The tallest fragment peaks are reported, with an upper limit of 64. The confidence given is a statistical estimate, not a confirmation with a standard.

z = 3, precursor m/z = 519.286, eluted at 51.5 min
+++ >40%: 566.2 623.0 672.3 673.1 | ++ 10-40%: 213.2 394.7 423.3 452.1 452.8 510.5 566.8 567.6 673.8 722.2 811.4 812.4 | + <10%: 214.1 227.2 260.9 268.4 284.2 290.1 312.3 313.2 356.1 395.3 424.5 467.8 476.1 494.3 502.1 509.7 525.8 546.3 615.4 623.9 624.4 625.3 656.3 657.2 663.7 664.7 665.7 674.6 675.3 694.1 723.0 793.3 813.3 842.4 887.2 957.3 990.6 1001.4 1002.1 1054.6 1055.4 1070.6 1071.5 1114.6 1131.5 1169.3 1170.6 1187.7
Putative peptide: LVVILDDVNREDR, confident, 99%
Theoretical neutral mass: 1554.8366 Da
Backbone bonds with an ion: 8 of 12
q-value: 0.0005
Neutral mass: 1554.836 Da
Termini: one end was not made by the enzyme
Assignments: 213.2 [b2], 284.2 [a3], 290.1 [y2], 312.3 [b3], 394.7 [y6^2+], 452.1 [y7^2+], 509.7 [y8^2+], 566.2 [y9^2+], 623.0 [y10^2+], 672.3 [y11^2+], 722.2 [y12^2+], 1131.5 [y9]

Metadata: The sample was prepared from Arabidopsis thaliana. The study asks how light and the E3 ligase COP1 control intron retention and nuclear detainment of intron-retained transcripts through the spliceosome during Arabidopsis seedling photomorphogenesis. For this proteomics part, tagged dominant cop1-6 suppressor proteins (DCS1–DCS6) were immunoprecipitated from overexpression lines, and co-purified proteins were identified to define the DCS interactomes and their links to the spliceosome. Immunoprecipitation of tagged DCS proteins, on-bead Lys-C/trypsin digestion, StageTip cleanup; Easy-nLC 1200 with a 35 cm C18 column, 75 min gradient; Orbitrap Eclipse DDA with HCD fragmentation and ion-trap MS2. Recorded for this sample: genotype: DCS6 overexpression (YFP tag); treatment: immunoprecipitation bait DCS6 (YFP tag). Digest: trypsin. Acquired with HCD fragmentation. Low-resolution MS/MS; allow 0.5 m/z on fragment masses.